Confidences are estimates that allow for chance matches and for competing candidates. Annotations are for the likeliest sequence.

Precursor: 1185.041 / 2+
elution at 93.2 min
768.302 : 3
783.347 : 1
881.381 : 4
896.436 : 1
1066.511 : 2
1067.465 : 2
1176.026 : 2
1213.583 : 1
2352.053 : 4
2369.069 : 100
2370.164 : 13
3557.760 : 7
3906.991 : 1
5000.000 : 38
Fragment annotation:
- b6, 768.302
- b7, 881.381
- b8, 1067.465
- p-H2O^2+, 1176.026
- p, 2369.069
Leading candidate: (+42.01)-MQHDDVIWSVLNGQFC(+57.02)SYK
Chance of being right: 60%
Runners-up: another sequence or form 40%
Observed mass: 2368.067 Da

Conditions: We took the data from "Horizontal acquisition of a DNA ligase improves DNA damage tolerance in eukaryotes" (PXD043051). Sampled organism(s): Adineta vaga. Sample details: material: whole animal soluble protein extract. The proteins had been digested by trypsin. The measurements were made on timsTOF Pro.